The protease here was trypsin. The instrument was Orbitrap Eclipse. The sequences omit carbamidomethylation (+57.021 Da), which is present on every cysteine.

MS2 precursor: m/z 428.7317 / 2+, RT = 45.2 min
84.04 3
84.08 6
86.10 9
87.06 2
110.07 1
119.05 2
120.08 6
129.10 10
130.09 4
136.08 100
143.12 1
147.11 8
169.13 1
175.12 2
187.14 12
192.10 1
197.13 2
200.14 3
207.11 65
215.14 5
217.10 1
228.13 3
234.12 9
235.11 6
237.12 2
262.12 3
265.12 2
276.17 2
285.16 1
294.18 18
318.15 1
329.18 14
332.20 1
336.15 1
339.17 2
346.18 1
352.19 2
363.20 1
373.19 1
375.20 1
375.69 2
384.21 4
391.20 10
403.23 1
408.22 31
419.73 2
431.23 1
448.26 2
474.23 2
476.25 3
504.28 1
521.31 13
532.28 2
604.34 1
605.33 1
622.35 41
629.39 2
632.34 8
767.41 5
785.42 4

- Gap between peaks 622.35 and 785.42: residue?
  Here the gap is 163.07, a match for tyrosine (Y) with its residue mass of 163.06.

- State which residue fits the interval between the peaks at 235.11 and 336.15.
  The interval measures 101.04 and matches threonine (T), residue mass 101.05.

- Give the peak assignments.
  y1+ +K = 147.11; y2+ +F = 294.18; y3+ +N = 408.22; y4+ +I = 521.31; y5+ +T = 622.35; y6+ +Y = 785.42; b2+ +AY = 235.11; b3+ +T = 336.15; y1-H2O+ = 129.10; y1-NH3+ = 130.09; y2-H2O+ = 276.17; y3-NH3+ = 391.20; y4-NH3+ = 504.28; y5-H2O+ = 604.34; y5-NH3+ = 605.33; y6-H2O+ = 767.41; y6-H2O++ = 384.21; b2-H2O+ = 217.10; b3-H2O+ = 318.15; b4-H2O+ = 431.23; a2+ = 207.11; precursor-H2O++ = 419.73; TI-CO internal = 187.14; TI-H2O internal = 197.13; IN-CO internal = 200.14; TI internal = 215.14; IN internal = 228.13; NF-CO internal = 234.12; YT-CO internal = 237.12; NF internal = 262.12; YT internal = 265.12; TIN internal = 329.18; INF internal = 375.20; TINF internal = 476.25; immonium K-NH3 = 84.08; immonium L/I = 86.10; immonium N = 87.06; immonium F = 120.08; immonium Y = 136.08

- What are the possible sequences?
  AYTINFK (confidence 0.99)

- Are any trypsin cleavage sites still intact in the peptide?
  Zero missed sites.

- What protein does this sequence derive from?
  Uncharacterized protein (KIW84_013052, A0A9D5GXH4, Pisum sativum), residues 57 to 63.

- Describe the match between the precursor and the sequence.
  Error -0.2 ppm vs. calculated m/z 428.7318.

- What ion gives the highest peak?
  The ion observed at m/z 136.08 is immonium Y. It represents the immonium ion of tyrosine.